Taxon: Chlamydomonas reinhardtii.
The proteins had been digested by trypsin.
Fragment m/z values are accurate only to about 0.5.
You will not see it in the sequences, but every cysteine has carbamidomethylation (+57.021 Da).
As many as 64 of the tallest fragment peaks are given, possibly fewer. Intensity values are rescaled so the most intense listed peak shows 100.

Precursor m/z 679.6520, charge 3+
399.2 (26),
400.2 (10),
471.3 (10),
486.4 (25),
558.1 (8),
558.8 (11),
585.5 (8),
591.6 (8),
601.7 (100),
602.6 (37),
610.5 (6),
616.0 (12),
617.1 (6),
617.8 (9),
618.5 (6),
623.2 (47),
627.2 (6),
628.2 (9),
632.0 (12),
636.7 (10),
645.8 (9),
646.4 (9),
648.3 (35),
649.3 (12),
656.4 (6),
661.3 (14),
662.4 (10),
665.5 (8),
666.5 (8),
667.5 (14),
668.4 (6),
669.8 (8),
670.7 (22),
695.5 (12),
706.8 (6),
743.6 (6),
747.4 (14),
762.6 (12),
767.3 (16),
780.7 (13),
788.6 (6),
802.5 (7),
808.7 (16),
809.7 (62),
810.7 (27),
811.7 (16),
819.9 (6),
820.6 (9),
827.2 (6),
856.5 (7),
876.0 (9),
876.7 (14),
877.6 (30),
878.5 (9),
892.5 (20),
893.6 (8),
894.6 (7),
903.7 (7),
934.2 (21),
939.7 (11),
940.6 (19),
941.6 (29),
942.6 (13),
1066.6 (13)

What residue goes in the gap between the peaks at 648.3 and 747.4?
The step is 99.1; valine (V) has residue mass 99.1 and matches it.

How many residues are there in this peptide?
19 residues in total.

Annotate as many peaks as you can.
648.3,y5+
747.4,y6+
616.0,y11++
665.5,y12++
762.6,y14++
819.9,y15++
877.6,y16++
585.5,y16+++
934.2,y17++
623.2,y17+++
399.2,b4+
1066.6,b11+
645.8,b13++
695.5,b14++
788.6,b15++
903.7,b17++
656.4,y12-H2O++
486.4,y8++ or a5+
400.2,b4+ M+1
649.3,y5+ M+1

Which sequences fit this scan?
1) GLLDDGHVSGDSHVWTEGR	0.99

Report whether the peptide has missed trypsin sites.
Zero.

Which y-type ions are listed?
y5, y6, y11, y12, y14, y15, y16 and y17.

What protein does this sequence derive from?
RRM domain-containing protein (CHLRE_17g707050v5, A0A2K3CPC0), residues 26 to 44.